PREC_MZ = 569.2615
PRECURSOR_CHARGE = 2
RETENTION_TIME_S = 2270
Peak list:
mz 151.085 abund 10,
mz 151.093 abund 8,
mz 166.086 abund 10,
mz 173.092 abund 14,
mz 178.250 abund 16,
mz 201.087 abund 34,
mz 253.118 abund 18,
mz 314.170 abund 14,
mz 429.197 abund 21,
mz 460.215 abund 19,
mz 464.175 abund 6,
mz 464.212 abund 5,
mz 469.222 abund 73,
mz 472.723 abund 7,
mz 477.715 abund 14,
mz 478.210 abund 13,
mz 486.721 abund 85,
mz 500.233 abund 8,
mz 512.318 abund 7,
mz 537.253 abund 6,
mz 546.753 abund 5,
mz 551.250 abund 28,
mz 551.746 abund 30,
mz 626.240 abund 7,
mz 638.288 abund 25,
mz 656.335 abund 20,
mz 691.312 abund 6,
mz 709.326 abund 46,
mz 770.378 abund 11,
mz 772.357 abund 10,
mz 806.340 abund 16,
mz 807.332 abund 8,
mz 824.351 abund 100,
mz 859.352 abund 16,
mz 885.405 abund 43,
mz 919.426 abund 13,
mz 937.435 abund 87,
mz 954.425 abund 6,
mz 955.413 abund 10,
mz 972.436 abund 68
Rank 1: AEIDARNDSF, very strong
Theoretical neutral mass: 1136.5098 Da; Matched intensity: 83%; Precursor neutral mass: 1136.508 Da
Annotated peaks: 824.35 (y7); 937.44 (y8); 486.72 (b9^2); 469.22 (y8^2); 972.44 (b9); 709.33 (y6); 885.41 (b8); 201.09 (b2); 638.29 (y5); 429.20 (b4); 656.34 (b6); 460.22 (y8-H2O^2); 253.12 (y2); 806.34 (y7-H2O); 314.17 (b3); 477.72 (b9-H2O^2); 173.09 (a2); 919.43 (y8-H2O); 478.21 (b9-NH3^2); 770.38 (b7); 955.41 (b9-NH3); 166.09 (y1); 807.33 (y7-NH3); 500.23 (b5); 691.31 (y6-H2O); 954.43 (b9-H2O); 464.18 (y4-H2O)

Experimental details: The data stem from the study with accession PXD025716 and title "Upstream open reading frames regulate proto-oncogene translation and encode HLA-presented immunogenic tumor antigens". Sample organism: Homo sapiens. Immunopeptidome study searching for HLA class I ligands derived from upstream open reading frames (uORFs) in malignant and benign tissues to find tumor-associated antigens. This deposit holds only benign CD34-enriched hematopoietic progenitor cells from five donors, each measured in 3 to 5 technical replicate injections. These are peptides measured without any protease digest. Method used for fragmentation: CID.